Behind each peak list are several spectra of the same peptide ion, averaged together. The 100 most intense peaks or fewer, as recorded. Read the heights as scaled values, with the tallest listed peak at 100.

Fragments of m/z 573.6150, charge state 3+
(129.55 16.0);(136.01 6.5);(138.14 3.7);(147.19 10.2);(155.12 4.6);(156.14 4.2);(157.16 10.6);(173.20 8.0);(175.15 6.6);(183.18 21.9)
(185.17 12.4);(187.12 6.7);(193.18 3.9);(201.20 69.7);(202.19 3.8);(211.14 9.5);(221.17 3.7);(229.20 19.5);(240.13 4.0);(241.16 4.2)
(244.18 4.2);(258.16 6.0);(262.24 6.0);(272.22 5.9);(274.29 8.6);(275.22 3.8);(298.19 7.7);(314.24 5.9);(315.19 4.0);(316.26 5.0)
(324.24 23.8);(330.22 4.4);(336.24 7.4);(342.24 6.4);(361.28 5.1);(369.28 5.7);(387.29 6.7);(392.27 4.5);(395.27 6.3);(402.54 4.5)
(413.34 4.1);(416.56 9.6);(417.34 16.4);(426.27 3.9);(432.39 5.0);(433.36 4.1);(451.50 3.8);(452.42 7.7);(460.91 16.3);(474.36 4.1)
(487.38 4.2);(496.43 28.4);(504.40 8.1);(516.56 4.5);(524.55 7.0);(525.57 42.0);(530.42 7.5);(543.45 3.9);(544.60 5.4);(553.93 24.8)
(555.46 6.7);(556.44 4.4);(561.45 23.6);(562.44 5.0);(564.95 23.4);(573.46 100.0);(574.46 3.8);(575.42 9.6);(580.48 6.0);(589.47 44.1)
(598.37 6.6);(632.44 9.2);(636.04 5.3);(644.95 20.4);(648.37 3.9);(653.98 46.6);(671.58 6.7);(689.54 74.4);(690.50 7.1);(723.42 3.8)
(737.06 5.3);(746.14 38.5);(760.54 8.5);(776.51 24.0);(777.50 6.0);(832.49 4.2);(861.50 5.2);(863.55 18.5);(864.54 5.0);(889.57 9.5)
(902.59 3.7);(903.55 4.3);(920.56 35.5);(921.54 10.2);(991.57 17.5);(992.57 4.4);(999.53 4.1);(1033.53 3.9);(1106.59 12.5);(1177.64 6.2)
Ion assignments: 147.19 y1, 201.20 a2, 211.14 b2-H2O, 229.20 b2, 314.24 a3, 324.24 b3-H2O, 395.27 b4-H2O, 413.34 b4, 417.34 y4, 432.39 y10++, 460.91 y11++, 496.43 y12++, 504.40 y5, 543.45 y6-H2O, 553.93 y13++, 561.45 y6, 562.44 y6 M+1, 589.47 y14++, 632.44 y7, 644.95 y15-H2O++, 653.98 y15++, 689.54 y8 or y16++, 746.14 y17++, 776.51 y9, 777.50 y9 M+1, 863.55 y10, 864.54 y10 M+1, 903.55 y11-NH3, 920.56 y11, 921.54 y11 M+1, 991.57 y12, 992.57 y12 M+1, 1106.59 y13, 1177.64 y14
First choice: EVLAEADAGSSGAGSGGRK
Certainty: 99%
Modifications: none; Backbone bonds with an ion: 13 of 18; Stretches of unproven order: E1-V2, L3-A4, S11-G12, G16-R18

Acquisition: The origin of the sample is Zea mays. Ions fragmented via HCD. Expect fragment mass errors of up to 0.5 m/z.